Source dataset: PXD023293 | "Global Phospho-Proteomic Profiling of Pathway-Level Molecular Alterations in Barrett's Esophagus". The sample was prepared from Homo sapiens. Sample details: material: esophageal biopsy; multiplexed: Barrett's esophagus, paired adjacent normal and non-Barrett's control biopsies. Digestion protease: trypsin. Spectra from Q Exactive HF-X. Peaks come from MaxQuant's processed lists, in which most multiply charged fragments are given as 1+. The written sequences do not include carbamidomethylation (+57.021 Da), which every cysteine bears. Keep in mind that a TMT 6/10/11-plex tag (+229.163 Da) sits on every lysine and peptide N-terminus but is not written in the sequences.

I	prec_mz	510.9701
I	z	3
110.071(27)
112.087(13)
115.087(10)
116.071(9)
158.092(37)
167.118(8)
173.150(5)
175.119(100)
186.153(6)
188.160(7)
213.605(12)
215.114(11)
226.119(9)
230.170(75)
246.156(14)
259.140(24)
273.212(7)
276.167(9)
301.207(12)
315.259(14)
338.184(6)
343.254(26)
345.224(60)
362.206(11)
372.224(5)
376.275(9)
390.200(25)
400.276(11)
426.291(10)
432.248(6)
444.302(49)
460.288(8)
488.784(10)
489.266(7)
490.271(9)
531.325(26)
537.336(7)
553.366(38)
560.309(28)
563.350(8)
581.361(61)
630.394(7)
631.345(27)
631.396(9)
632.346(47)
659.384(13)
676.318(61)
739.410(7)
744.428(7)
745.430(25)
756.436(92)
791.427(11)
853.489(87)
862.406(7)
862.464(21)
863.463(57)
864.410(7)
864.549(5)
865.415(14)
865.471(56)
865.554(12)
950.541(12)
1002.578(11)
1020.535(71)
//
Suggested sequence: ITHPPPQAALTR (99%)
Elemental formula: C66[13C]4H116N19[15N]O18; Calculated monoisotopic mass: 1529.8881 Da; Matched intensity: 50%; Bonds covered: 10 of 11; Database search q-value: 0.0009; Source protein: Inhibin beta E chain (INHBE, P58166); Protein positions: 63-74; Species: Homo sapiens
Assigned peaks: 175.119 y1 +R; 276.167 y2 +T; 460.288 y4 +AL; 531.325 y5 +A; 659.384 y6 +Q; 756.436 y7 +P; 853.489 y8 +P; 950.541 y9 +P; 343.254 b1 +I; 444.302 b2 +T; 581.361 b3 +H; 158.092 y1-NH3; 259.140 y2-NH3; 372.224 y3-NH3; 739.410 y7-NH3; 426.291 b2-H2O; 563.350 b3-H2O; 315.259 a1; 553.366 a3; 226.119 internal PQ; 110.071 imm(H); 112.087 imm(R-NH3); 230.170 whole tag